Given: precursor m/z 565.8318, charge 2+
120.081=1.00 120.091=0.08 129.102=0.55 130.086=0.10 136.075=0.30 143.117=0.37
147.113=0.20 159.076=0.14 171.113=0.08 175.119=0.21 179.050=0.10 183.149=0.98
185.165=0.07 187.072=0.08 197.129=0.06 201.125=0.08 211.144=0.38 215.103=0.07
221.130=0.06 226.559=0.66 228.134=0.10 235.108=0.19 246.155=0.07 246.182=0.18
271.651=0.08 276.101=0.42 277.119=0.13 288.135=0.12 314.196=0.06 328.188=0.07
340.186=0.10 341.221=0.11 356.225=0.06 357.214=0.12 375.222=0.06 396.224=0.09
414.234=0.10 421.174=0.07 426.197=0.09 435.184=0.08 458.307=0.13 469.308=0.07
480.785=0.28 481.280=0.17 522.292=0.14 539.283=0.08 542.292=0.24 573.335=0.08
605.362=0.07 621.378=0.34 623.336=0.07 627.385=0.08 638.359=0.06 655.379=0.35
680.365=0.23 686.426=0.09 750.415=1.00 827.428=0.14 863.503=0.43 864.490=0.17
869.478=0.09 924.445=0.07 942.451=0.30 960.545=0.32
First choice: GIPIEYGLIR
Match probability: 99%
Mods: none
Molecular formula: C53H87N13O14
Monoisotopic mass: 1129.6495 Da
Matched intensity: 28%
Bond coverage: 6 of 9
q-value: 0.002
Neutral mass: 1129.649 Da
Cleavage: one end was not made by the enzyme
Order not fixed by the main ion series: G1-I2, G7-I9
Identified fragments: 136.075 (imm Y); 143.117 (a2); 171.113 (b2); 175.119 (y1); 340.186 (int. PIE); 458.307 (y4); 480.785 (y8++); 621.378 (y5); 750.415 (y6); 863.503 (y7); 960.545 (y8)

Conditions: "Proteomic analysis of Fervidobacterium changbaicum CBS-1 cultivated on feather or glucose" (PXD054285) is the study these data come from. The sample material stems from Fervidobacterium changbaicum. Conditions of this sample: strain: CBS-1; genome: CP026721. Digestion of the proteins employed trypsin. Instrument used: Orbitrap Exploris 480.